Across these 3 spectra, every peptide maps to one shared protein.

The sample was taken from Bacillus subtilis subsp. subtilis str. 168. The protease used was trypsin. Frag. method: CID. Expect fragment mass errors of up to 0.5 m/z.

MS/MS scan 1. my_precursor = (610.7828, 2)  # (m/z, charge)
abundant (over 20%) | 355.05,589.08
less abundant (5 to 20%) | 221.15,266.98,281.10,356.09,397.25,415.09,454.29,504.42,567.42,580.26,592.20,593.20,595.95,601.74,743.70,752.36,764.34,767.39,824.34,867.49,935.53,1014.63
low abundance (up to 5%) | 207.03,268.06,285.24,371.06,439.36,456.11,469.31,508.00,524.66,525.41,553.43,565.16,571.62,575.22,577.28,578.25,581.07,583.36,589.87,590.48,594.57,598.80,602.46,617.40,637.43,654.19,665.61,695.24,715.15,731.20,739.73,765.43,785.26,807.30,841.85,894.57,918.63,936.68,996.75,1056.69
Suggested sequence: [Carbamyl]-YFDGQIGSYK, very likely, 90%
Assignments:
b(1)	207.03
y(3)	397.25
y(4)	454.29
b(3)	469.31
y(5)	567.42
parent-H2O++	601.74
y(7)	752.36
b(6)	767.39
b(7)-NH3	807.30
b(7)	824.34
y(8)	867.49
y(9)	1014.63

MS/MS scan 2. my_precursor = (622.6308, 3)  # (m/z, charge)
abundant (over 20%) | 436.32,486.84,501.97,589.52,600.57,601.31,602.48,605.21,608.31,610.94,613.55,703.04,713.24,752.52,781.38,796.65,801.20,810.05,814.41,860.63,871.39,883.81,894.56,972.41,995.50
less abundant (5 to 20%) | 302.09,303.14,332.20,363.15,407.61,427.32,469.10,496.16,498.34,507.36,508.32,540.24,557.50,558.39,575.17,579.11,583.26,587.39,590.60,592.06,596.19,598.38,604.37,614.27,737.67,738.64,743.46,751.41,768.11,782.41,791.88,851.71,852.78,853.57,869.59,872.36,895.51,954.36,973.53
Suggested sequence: [Carbamyl]-GFDVRYLTGTDEHGQK, very likely, 85%
Assignments:
y(3)	332.20
b(3)	363.15
y(8)++	436.32
y(9)++	486.84
b(8)++	498.34
y(5)	598.38
b(5)-NH3	601.31
y(12)++	703.04
y(6)	713.24
y(13)++	752.52
b(13)++	768.11
b(6)	781.38
b(6) isotope	782.41
b(14)++	796.65
y(14)++	810.05
y(7)	814.41
b(15)++	860.63
y(8)	871.39
y(8) isotope	872.36
b(7)	894.56
b(7) isotope	895.51
y(9)	972.41
y(9) isotope	973.53
b(8)	995.50

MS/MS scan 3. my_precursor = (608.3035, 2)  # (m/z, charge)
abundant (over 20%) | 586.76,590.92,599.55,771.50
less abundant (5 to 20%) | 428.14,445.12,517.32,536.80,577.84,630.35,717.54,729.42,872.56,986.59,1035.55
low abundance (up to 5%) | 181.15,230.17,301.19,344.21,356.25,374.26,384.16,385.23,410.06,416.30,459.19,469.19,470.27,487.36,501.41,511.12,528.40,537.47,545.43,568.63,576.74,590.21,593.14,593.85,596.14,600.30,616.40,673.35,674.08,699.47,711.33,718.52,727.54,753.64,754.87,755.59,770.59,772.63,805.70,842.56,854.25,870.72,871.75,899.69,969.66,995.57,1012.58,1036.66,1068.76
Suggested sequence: [Carbamyl]-HYTPEELVGK, very likely, 90%
Assignments:
b(2)	344.21
y(4)	416.30
y(8)-H2O++ or b(3)-NH3	428.14
b(3)	445.12
y(5)-NH3	528.40
y(5)	545.43
parent-H2O++	599.55
y(7)	771.50
y(7) isotope	772.63
y(8)	872.56
b(8)	1012.58
y(9)	1035.55
y(9) isotope	1036.66

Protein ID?
Methionine--tRNA ligase (metG, P37465).

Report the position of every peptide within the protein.
GFDVRYLTGTDEHGQK (43-58), YFDGQIGSYK (381-390), HYTPEELVGK (608-617).

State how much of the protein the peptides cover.
5% of the protein: 36 of 664 residues.